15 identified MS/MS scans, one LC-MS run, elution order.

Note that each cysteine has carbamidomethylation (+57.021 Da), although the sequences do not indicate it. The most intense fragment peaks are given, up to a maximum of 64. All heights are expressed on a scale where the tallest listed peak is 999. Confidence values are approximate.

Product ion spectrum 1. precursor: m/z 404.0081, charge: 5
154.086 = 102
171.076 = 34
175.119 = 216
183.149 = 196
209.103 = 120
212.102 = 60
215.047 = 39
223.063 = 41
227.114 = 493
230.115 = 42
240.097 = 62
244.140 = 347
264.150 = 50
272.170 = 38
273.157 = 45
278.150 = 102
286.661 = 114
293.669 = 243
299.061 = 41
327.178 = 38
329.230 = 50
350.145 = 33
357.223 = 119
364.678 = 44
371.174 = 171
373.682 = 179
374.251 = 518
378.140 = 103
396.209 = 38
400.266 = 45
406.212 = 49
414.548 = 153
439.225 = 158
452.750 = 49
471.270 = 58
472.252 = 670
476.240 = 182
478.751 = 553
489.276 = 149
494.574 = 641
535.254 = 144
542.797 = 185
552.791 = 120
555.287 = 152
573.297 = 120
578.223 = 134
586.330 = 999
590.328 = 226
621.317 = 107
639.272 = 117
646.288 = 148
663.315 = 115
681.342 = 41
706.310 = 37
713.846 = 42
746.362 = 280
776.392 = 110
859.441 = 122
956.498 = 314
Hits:
* SRIDTQACKPLCPDKAR: 0.99
Formula: C82H142N28O27S2
Measured neutral mass: 2015.004 Da
Residues whose order the peaks leave open: S1-R2, A7-C8, K15-A16
Ions assigned: 175.119 = y1; 374.251 = y3; 489.276 = y4; 586.330 = y5; 293.669 = y5^2+; 746.362 = y6; 373.682 = y6^2+; 859.441 = y7; 956.498 = y8; 478.751 = y8^2+; 542.797 = y9^2+; 439.225 = y11^3+; 244.140 = b2; 357.223 = b3; 472.252 = b4; 573.297 = b5; 471.270 = y4-18; 364.678 = y6-18^2+; 713.846 = y12-17^2+; 227.114 = b2-17; 555.287 = b5-18; 278.150 = b5-18^2+; 329.230 = a3; 212.102 = int(TQ-18); 230.115 = int(TQ); 371.174 = int(PLC)

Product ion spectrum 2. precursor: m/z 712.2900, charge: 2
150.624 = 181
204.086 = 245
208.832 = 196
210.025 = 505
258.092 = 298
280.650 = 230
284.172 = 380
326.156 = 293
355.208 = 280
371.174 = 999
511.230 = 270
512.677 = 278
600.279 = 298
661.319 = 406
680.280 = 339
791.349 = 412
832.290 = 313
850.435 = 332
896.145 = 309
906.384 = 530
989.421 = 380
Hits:
* CPLM(ox)DCEFAHK: 0.90
Formula: C59H90N16O19S3
Measured neutral mass: 1422.565 Da
Residues whose order the peaks leave open: C1-P2, C6-F8, H10-K11
Ions assigned: 284.172 = y2; 355.208 = y3; 791.349 = y6; 906.384 = y7; 258.092 = b2; 371.174 = b3; 989.421 = y8-64

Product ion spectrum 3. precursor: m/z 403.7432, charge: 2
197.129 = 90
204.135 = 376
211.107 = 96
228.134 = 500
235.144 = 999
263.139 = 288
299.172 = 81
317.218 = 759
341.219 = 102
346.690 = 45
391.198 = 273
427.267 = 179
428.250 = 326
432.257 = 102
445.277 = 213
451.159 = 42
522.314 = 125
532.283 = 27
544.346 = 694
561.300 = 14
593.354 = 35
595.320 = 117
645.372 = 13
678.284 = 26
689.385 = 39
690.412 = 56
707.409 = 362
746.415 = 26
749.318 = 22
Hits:
* VYVQLGK: 0.99
Formula: C38H63N9O10
Measured neutral mass: 805.472 Da
Residues whose order the peaks leave open: G6-K7
Ions assigned: 204.135 = y2; 317.218 = y3; 445.277 = y4; 544.346 = y5; 707.409 = y6; 263.139 = b2; 427.267 = y4-18; 428.250 = y4-17; 235.144 = a2; 228.134 = int(VQ); 299.172 = int(QLG); 341.219 = int(VQL); 391.198 = int(YVQ)

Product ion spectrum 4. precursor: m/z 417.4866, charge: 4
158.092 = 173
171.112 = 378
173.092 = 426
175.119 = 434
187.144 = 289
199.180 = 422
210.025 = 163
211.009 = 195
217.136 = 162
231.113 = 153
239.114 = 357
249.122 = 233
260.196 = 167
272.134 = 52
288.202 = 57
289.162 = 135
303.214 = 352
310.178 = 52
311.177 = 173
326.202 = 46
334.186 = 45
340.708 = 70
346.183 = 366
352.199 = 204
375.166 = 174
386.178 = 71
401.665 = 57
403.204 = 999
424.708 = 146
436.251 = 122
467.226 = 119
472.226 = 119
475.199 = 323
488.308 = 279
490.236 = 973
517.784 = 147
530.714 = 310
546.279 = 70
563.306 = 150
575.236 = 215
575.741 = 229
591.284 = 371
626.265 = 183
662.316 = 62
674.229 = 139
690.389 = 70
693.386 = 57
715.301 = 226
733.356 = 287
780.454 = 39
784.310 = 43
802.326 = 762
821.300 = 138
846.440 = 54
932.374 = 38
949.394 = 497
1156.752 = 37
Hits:
* LITHLDKIAATSGGNR: 0.99
Formula: C71H123N23O23
Measured neutral mass: 1665.917 Da
Residues whose order the peaks leave open: L1-D6
Ions assigned: 175.119 = y1; 289.162 = y2; 346.183 = y3; 403.204 = y4; 490.236 = y5; 591.284 = y6; 662.316 = y7; 733.356 = y8; 846.440 = y9; 693.386 = b6; 158.092 = y1-17; 272.134 = y2-17; 386.178 = y4-17; 472.226 = y5-18; 199.180 = a2; 334.186 = int(ITH-18); 352.199 = int(ITH); 467.226 = int(THLD)

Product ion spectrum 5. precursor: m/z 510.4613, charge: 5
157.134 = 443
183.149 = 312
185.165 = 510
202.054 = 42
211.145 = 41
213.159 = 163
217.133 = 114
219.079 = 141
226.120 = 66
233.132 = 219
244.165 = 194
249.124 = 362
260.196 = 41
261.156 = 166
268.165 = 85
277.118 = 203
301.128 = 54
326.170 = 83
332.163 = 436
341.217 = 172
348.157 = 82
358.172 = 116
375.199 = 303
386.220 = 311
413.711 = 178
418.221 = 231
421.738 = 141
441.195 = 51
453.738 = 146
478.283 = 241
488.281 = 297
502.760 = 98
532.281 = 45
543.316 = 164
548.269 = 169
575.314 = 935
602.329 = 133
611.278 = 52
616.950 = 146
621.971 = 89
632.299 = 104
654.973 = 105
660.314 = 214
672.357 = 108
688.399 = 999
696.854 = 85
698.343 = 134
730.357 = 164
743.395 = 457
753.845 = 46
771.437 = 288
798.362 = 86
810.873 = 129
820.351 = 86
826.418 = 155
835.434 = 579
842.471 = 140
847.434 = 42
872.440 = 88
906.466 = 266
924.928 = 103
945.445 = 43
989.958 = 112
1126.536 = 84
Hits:
* VLFPIDDKNDKHYHHSFGGPPK: 0.99
Formula: C118H170N32O32
Measured neutral mass: 2547.270 Da
Residues whose order the peaks leave open: V1-L2, P4-I5, D7-K8, N9-K11, Y13-H14, H15-S16, F17-G19, P21-K22
Ions assigned: 244.165 = y2; 341.217 = y3; 602.329 = y6; 826.418 = y8; 413.711 = y8^2+; 1126.536 = y10; 632.299 = y11^2+; 810.873 = y14^2+; 621.971 = y16^3+; 989.958 = y17^2+; 660.314 = y17^3+; 730.357 = y19^3+; 213.159 = b2; 185.165 = a2
Probable second peptide in the scan: LAM(ox)LSINNK [z=2] - 261.156 = y2; 332.163 = b3; 375.199 = y3; 488.281 = y4; 532.281 = b5; 575.314 = y5; 688.399 = y6; 835.434 = y7; 906.466 = y8

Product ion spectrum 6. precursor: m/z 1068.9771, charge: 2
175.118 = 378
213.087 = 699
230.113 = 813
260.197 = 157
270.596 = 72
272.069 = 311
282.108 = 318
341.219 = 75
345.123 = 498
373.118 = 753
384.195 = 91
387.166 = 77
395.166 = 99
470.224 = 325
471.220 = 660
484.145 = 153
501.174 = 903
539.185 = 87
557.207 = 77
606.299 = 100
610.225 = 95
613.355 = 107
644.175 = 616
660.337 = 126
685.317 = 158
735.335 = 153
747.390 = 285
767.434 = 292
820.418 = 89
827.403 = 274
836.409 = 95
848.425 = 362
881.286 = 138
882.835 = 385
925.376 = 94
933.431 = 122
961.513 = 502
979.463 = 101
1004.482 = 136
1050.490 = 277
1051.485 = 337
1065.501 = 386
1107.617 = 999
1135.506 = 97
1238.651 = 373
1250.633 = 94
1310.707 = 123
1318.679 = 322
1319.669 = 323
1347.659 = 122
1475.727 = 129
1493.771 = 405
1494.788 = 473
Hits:
* (pyro)-QCPDCPSAMPKDHQEILK: 0.90
Formula: C89H141N25O30S3
Measured neutral mass: 2135.940 Da
Residues whose order the peaks leave open: Q1-C2, P3-D4, P6-A8, P10-D12, H13-E15, L17-K18
Ions assigned: 260.197 = y2; 767.434 = y6; 1107.617 = y9; 1238.651 = y10; 1493.771 = y13; 747.390 = y13^2+; 827.403 = y14^2+; 933.431 = y16^2+; 272.069 = b2; 484.145 = b4; 644.175 = b5; 882.835 = b15^2+; 613.355 = y5-17; 881.286 = b8-18; 345.123 = int(CPS); 373.118 = int(CPD); 387.166 = int(PSAM); 395.166 = int(HQE); 606.299 = int(PKDHQ); 735.335 = int(PKDHQE)

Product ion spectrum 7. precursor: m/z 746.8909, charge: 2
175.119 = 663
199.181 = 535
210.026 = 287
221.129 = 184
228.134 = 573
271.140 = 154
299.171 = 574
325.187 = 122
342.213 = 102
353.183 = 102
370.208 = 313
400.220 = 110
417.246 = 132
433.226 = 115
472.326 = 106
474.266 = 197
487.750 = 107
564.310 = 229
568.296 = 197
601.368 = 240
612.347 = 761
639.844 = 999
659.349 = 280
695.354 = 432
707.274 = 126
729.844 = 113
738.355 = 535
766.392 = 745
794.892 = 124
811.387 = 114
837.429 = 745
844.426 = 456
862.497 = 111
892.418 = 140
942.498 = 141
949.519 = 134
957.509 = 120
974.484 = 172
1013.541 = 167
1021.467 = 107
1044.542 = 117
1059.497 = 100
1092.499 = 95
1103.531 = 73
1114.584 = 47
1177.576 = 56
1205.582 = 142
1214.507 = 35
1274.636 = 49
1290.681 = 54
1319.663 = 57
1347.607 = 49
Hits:
* VDFTASRDEAIIR: 0.99
Formula: C64H105N19O22
Measured neutral mass: 1491.767 Da
Residues whose order the peaks leave open: V1-D2, F3-D8
Ions assigned: 175.119 = y1; 472.326 = y4; 601.368 = y5; 639.844 = y11^2+; 892.418 = b8; 1021.467 = b9; 1092.499 = b10; 1205.582 = b11; 942.498 = y8-17; 1013.541 = y9-17; 1114.584 = y10-17

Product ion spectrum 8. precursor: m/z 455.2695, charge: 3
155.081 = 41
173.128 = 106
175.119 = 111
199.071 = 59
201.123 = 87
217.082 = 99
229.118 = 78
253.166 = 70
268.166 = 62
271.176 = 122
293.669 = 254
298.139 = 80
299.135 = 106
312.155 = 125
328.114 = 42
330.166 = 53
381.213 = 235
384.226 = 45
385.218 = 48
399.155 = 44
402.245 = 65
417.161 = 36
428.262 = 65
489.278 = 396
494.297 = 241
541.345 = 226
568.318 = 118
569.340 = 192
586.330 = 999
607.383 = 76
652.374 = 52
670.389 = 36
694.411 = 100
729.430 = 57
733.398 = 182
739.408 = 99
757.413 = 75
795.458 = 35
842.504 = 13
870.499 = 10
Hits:
* IREGITSILSFK: 0.90
Formula: C62H106N16O18
Measured neutral mass: 1362.787 Da
Residues whose order the peaks leave open: I1-I5, S10-K12
Ions assigned: 381.213 = y3; 494.297 = y4; 607.383 = y5; 694.411 = y6; 795.458 = y7; 569.340 = b5; 670.389 = b6; 757.413 = b7; 870.499 = b8; 253.166 = b2-17; 652.374 = b6-18; 739.408 = b7-18; 541.345 = a5; 729.430 = a7; 842.504 = a8

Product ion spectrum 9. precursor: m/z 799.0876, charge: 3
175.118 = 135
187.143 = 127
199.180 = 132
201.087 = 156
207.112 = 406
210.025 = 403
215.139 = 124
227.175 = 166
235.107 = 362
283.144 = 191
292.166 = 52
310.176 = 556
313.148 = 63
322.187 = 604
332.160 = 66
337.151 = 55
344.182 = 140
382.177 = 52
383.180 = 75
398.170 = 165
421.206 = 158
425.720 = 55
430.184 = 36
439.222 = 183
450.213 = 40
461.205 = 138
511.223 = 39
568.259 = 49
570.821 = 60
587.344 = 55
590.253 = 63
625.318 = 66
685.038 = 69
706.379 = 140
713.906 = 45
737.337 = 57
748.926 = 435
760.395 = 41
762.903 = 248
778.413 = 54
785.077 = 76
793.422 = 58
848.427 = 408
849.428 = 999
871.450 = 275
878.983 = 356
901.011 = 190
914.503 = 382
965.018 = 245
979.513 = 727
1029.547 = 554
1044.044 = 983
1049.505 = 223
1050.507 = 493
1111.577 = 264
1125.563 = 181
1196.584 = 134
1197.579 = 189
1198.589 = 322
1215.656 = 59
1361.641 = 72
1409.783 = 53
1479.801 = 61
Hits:
* LTERLEELRTLAAPYAEEYK: 0.90
Formula: C107H171N27O35
Measured neutral mass: 2394.241 Da
Residues whose order the peaks leave open: L1-T2, R4-E7, L8-R9, T10-A13, P14-Y15, Y19-K20
Ions assigned: 310.176 = y2; 439.222 = y3; 568.259 = y4; 450.213 = y7^2+; 762.903 = y13^2+; 215.139 = b2; 344.182 = b3; 871.450 = b7; 570.821 = b9^2+; 748.926 = b13^2+; 878.983 = b15^2+; 914.503 = b16^2+; 292.166 = y2-18; 421.206 = y3-18; 1479.801 = b13-17; 187.143 = a2; 332.160 = int(APY); 461.205 = int(PYAE)

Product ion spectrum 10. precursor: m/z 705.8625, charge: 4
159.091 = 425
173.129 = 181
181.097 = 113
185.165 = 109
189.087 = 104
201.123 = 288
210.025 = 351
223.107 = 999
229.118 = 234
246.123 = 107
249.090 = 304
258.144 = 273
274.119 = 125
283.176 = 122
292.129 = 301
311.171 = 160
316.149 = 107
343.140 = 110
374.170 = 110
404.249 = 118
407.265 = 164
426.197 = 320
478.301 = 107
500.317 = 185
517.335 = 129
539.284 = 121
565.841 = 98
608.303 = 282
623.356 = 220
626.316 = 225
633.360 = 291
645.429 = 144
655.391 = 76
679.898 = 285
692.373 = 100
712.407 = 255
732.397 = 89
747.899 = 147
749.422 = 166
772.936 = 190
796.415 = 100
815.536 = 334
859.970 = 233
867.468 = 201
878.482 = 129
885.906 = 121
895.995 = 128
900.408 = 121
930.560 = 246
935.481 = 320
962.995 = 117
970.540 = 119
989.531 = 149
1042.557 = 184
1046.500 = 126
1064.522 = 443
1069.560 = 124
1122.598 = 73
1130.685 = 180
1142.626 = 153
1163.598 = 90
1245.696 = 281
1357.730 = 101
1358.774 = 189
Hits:
* SYYQTSISTASSWLDSIDGLKLKEK: 0.90
Formula: C126H198N30O43
Measured neutral mass: 2819.421 Da
Residues whose order the peaks leave open: S1-I7, S8-A10, S16-I17, G19-L20, K23-K25
Ions assigned: 404.249 = y3; 517.335 = y4; 645.429 = y5; 815.536 = y7; 930.560 = y8; 1130.685 = y10; 565.841 = y10^2+; 1245.696 = y11; 623.356 = y11^2+; 1358.774 = y12; 679.898 = y12^2+; 772.936 = y13^2+; 859.970 = y15^2+; 989.531 = y18^2+; 258.144 = y2-18; 223.107 = a2; 316.149 = int(LDS); 159.091 = immonium W

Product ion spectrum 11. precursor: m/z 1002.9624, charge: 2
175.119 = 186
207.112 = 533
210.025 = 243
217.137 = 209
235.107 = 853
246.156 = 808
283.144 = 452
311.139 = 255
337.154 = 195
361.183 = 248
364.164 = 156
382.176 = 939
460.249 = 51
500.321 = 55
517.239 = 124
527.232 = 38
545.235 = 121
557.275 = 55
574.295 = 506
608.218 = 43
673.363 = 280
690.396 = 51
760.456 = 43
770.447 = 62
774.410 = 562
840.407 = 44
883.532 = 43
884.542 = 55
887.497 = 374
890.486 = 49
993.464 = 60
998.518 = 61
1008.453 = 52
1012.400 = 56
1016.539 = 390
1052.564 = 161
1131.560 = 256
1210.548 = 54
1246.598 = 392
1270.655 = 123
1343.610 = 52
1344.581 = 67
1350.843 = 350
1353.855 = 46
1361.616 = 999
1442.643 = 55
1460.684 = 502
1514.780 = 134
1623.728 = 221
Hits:
* SFFYVDDDELTVNVDAR: 0.99
Formula: C89H129N21O32
Measured neutral mass: 2003.910 Da
Residues whose order the peaks leave open: S1-F2
Ions assigned: 175.119 = y1; 246.156 = y2; 361.183 = y3; 460.249 = y4; 574.295 = y5; 673.363 = y6; 774.410 = y7; 887.497 = y8; 1016.539 = y9; 1131.560 = y10; 1246.598 = y11; 1361.616 = y12; 1460.684 = y13; 1623.728 = y14; 235.107 = b2; 382.176 = b3; 545.235 = b4; 557.275 = y5-17; 998.518 = y9-18; 1343.610 = y12-18; 1344.581 = y12-17; 364.164 = b3-18; 527.232 = b4-18; 207.112 = a2; 283.144 = int(FY-28); 311.139 = int(FY)

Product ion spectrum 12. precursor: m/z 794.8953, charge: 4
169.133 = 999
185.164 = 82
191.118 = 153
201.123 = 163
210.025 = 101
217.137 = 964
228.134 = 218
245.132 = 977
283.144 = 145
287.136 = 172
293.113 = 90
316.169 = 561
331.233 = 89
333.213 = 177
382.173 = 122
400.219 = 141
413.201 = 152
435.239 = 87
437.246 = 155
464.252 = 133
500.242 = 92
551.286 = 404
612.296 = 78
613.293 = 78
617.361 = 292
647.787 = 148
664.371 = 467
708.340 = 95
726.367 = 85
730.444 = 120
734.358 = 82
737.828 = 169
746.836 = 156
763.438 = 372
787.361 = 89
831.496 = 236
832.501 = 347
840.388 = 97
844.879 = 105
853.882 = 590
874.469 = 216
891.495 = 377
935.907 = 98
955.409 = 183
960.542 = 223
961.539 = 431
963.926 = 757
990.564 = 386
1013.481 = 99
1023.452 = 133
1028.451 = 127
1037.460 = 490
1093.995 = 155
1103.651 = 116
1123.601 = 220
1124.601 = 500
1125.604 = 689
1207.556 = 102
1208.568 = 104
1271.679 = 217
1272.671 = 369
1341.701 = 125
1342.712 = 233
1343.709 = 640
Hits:
* KDRFEHACYSPTVDYGFIVQVISMSVK: 0.90
Formula: C143H218N36O42S2
Measured neutral mass: 3175.552 Da
Residues whose order the peaks leave open: K1-S10, P11-T12, V13-D14, Y15-G16, S25-K27
Ions assigned: 333.213 = y3; 464.252 = y4; 551.286 = y5; 664.371 = y6; 763.438 = y7; 891.495 = y8; 990.564 = y9; 1103.651 = y10; 647.787 = b10^2+; 746.836 = b12^2+; 853.882 = b14^2+; 963.926 = b16^2+; 1037.460 = b17^2+; 1093.995 = b18^2+; 1207.556 = b20^2+; 874.469 = y8-17; 437.246 = y8-18^2+; 737.828 = b12-18^2+; 787.361 = b13-18^2+; 844.879 = b14-18^2+; 955.409 = b16-17^2+; 1028.451 = b17-18^2+; 413.201 = int(PTVD)
Probable second peptide in the scan: LMAFYETISQAIKA [z=2] - 245.132 = b2; 316.169 = b3; 331.233 = y3; 617.361 = y6; 730.444 = y7; 831.496 = y8; 960.542 = y9; 1123.601 = y10; 1341.701 = y12

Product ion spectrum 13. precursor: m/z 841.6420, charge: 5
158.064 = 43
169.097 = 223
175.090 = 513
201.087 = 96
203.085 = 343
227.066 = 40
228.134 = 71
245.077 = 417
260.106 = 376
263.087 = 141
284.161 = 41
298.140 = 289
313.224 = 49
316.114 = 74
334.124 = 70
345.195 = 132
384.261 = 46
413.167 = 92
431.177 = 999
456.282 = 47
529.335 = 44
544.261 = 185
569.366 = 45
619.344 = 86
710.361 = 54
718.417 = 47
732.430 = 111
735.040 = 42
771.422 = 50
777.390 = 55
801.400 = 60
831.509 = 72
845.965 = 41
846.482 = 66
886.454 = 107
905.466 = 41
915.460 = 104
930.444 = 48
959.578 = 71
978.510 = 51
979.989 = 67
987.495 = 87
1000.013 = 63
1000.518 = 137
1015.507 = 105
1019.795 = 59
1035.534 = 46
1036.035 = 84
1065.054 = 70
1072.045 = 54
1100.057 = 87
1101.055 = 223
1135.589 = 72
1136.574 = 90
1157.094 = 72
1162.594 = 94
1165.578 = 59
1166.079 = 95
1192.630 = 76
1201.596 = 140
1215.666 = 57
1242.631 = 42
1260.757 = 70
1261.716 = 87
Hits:
* MAGLGLYGHYVRPHVGTYLDEAITSIKVYLDKVLPAED: 0.90
Formula: C193H299N47O56S
Measured neutral mass: 4203.174 Da
Residues whose order the peaks leave open: M1-A2, L4-T17, Y18-D20, A22-I23, T24-L30, K32-V33, E37-D38
Ions assigned: 263.087 = y2; 334.124 = y3; 431.177 = y4; 544.261 = y5; 771.422 = y7; 886.454 = y8; 845.965 = y15^2+; 203.085 = b2; 260.106 = b3; 905.466 = b17^2+; 1101.055 = b20^2+; 1165.578 = b21^2+; 777.390 = b21^3+; 245.077 = y2-18; 316.114 = y3-18; 413.167 = y4-18; 175.090 = a2; 169.097 = int(PA); 201.087 = int(EA); 228.134 = int(GLG); 298.140 = int(PAE); 456.282 = int(LDKV); 1166.079 = b21^2+ M+1

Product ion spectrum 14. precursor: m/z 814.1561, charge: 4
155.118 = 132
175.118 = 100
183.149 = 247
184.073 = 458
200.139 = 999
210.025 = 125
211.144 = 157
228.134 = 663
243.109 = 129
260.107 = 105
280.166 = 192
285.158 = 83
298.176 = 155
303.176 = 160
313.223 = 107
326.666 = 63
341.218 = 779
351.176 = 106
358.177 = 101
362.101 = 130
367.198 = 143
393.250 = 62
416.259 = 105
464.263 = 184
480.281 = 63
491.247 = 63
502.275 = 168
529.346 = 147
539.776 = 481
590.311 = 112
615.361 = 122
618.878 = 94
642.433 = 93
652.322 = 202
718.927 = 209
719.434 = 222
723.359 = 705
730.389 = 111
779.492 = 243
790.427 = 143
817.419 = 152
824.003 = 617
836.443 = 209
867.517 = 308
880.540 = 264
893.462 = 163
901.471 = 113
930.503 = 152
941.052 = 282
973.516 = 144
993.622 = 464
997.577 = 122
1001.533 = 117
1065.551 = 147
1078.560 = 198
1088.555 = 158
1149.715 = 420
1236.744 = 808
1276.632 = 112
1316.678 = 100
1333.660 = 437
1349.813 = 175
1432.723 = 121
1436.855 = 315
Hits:
* HGGVIMGAIGNAVGLMDDLVGGMSALSDLHAFK: 0.99
Formula: C141H229N39O43S3
Measured neutral mass: 3252.595 Da
Residues whose order the peaks leave open: H1-V4, M6-G7, N11-A12, V13-L19, G22-S24, H30-K33
Ions assigned: 502.275 = y4; 615.361 = y5; 730.389 = y6; 817.419 = y7; 930.503 = y8; 1001.533 = y9; 1276.632 = y12; 1333.660 = y13; 1432.723 = y14; 351.176 = b4; 464.263 = b5; 652.322 = b7; 326.666 = b7^2+; 723.359 = b8; 836.443 = b9; 893.462 = b10; 539.776 = b12^2+; 228.134 = int(AVG); 243.109 = int(GNA); 260.107 = int(MGA); 341.218 = int(AVGL); 362.101 = int(MDD)

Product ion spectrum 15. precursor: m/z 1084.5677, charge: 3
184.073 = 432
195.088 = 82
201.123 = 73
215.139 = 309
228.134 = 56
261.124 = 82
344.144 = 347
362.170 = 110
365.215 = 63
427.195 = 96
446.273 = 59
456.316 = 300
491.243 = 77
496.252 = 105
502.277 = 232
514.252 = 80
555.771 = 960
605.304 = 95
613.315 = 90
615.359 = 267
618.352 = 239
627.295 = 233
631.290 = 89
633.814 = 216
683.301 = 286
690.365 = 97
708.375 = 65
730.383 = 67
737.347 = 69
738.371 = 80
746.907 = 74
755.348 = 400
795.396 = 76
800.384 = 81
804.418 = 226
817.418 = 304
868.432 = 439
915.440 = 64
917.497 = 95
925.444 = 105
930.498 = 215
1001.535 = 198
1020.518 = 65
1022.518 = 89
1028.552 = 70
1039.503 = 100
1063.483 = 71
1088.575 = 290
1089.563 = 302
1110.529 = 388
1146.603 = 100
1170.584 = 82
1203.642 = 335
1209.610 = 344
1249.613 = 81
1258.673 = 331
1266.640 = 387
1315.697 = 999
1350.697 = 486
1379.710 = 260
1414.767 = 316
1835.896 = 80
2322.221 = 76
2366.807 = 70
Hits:
* HGSTIM(ox)GAIGNAVGVIDDLVGGLSALSDLHAFK: 0.90
Formula: C142H231N39O46S
Measured neutral mass: 3250.681 Da
Residues whose order the peaks leave open: H1-G2, S3-I5, M6-L19, G22-L23, A31-K33
Ions assigned: 365.215 = y3; 502.277 = y4; 615.359 = y5; 730.383 = y6; 817.418 = y7; 930.498 = y8; 1001.535 = y9; 1088.575 = y10; 1258.673 = y12; 1315.697 = y13; 1414.767 = y14; 195.088 = b2; 496.252 = b5; 800.384 = y7-17; 1209.610 = b26-17^2+; 228.134 = int(AVG); 344.144 = int(IDD); 362.170 = int(TIM(ox))

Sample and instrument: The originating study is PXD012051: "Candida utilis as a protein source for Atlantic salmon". Taxonomy: Salmo salar. Sample details: material: blood plasma. Proteins were subjected to digestion with trypsin. Data acquired on Q Exactive.